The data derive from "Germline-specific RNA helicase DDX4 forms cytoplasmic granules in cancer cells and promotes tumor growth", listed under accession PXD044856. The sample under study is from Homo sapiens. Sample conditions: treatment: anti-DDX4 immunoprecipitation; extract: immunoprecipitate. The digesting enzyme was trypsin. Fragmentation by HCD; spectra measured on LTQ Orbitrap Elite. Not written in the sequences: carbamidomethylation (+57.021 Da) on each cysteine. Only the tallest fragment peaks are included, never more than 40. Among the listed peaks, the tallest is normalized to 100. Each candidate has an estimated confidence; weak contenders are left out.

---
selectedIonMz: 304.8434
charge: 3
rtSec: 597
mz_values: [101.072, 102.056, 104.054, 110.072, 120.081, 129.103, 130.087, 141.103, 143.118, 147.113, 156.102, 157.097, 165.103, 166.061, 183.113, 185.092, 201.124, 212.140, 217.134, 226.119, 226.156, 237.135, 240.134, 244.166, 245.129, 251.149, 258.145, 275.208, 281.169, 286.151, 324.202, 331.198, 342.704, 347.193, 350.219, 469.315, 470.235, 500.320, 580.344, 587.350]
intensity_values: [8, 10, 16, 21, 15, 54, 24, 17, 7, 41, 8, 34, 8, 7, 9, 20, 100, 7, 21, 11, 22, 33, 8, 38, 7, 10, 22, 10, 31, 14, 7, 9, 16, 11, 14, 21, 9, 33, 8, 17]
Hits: {"DLPSPQKK": "99%"}
Modified residues: none | Mass error: +0.8 ppm | Bond coverage: 5 of 7 | Residues the ladder does not order: D1-L2, P5-Q6
Interpreted peaks: 147.113 [y1], 275.208 [y2], 500.320 [y4], 587.350 [y5], 342.704 [y6^2], 129.103 [y1-H2O], 130.087 [y1-NH3], 201.124 [a2], 101.072 [immonium Q]